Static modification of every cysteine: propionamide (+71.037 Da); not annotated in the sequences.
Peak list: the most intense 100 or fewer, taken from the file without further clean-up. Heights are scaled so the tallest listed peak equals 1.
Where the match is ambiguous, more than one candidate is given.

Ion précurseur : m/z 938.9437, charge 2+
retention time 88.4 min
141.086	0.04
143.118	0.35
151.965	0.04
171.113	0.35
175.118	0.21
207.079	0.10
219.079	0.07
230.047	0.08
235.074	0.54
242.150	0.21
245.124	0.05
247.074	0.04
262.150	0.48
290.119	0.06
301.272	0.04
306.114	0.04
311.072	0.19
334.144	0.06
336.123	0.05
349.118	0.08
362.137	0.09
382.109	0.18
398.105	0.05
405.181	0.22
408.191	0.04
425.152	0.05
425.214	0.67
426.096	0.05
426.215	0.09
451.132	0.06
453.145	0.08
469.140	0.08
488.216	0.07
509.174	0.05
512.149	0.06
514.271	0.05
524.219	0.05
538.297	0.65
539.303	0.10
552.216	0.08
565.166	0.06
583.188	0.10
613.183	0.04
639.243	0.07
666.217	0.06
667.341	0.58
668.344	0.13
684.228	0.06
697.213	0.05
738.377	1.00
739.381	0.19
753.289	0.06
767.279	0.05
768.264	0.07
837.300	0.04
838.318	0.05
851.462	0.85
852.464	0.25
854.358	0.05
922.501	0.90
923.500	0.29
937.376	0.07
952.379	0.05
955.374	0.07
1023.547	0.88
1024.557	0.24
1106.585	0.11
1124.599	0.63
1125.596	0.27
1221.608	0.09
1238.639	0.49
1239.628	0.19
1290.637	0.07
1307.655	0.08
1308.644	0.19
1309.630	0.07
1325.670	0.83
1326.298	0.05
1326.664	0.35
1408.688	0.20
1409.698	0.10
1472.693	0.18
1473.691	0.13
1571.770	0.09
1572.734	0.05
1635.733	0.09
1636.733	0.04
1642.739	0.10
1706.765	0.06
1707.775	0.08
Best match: AVAM(diox)M(ox)SNTTAIAELYSR
Confidence: 0.90
Monoisotopic mass: 1875.8706 Da
Precursor error: +1.2 ppm
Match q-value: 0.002
Peak identities:
y1 175.118
y2 262.150
y3 425.214
y4 538.297
y5 667.341
y6 738.377
y7 851.462
y8 922.501
y9 1023.547
y10 1124.599
y11 1238.639
y12 1325.670
y13 1472.693
y14 1635.733
y15 1706.765
b2 171.113
b3 242.150
b4 405.181
b5 552.216
b6 639.243
b7 753.289
y2-NH3 245.124
y3-NH3 408.191
y10-H2O 1106.585
y11-NH3 1221.608
y12-H2O 1307.655
y12-NH3 1308.644
b5-CH4SO 488.216
a2 143.118
a5 524.219
int(AM(diox)-CO) 207.079
int(AM(diox)) 235.074
int(M(diox)M(ox)) 311.072
int(VAM(diox)) 334.144
int(M(ox)SN) 349.118
int(AM(diox)M(ox)) 382.109
int(M(diox)M(ox)S) 398.105
int(AM(diox)M(ox)S) 469.140
int(M(diox)M(ox)SN) 512.149
y3 isotope 426.215
y4 isotope 539.303
y5 isotope 668.344
y6 isotope 739.381
y7 isotope 852.464
y8 isotope 923.500
y9 isotope 1024.557
y10 isotope 1125.596
y12 isotope 1326.664
y13 isotope 1473.691
y14 isotope 1636.733
y15 isotope 1707.775

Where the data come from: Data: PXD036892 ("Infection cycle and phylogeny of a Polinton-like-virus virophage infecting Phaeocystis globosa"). Conditions of this sample: method: Q Exactive HF. Digestion: trypsin. MS/MS fragmentation: HCD.